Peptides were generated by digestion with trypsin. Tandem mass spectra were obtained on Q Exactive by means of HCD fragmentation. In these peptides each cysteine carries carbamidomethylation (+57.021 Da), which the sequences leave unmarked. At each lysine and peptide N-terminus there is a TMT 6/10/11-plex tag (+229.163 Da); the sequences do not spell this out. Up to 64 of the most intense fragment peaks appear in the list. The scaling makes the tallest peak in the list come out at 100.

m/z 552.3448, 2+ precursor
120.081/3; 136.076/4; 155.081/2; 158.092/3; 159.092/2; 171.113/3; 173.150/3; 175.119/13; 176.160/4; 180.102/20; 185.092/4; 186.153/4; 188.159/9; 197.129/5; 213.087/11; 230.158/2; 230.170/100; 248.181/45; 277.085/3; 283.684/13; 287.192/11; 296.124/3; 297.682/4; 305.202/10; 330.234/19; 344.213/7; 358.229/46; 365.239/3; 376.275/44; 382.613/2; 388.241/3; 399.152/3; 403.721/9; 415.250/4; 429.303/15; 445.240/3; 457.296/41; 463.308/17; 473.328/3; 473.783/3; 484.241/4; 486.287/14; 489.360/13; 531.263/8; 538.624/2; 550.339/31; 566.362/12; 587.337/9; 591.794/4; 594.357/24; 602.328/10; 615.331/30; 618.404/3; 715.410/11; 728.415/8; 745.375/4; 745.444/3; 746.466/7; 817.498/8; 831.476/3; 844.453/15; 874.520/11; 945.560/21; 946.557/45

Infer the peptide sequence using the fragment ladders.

Precursor neutral mass is 1102.675 Da (m/z 552.3448, charge state 2+).

y series, C-terminal end first, starting from the mass of water plus a proton (19.018):
y1 376.275: +357.257 = K(+229.16)
y2 489.360: +113.085 = L/I
y3 618.404: +129.044 = E
y ion 746.466: +128.062 = a gap (could be Q, or A + G, in either order)
y ion 817.498: +71.032 = A
From the last y ion to the whole peptide (MH+): 286.18 = G with the terminal +229.16

Here is the b series, read from the N-terminus and starting from a proton (1.007):
b1 287.192: +286.185 = G with the terminal +229.16
b2 358.229: +71.037 = A
b3 415.250: +57.021 = G
b4 486.287: +71.037 = A
b5 615.331: +129.044 = E
b6 728.415: +113.084 = L/I
Interval from the last b ion to the full peptide (MH+ less H2O): 357.26 = K(+229.16)

Match = GAGAELK, mass (calc.) = 1102.675 Da. Caveat: nothing in these steps tells L from I.

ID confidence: 99%
Fragment ions: [(376.275, "y1"), (489.360, "y2"), (618.404, "y3"), (746.466, "y5"), (817.498, "y6"), (287.192, "b1"), (358.229, "b2"), (415.250, "b3"), (486.287, "b4"), (615.331, "b5"), (728.415, "b6"), (330.234, "a2"), (587.337, "a5"), (230.170, "cleaved tag")]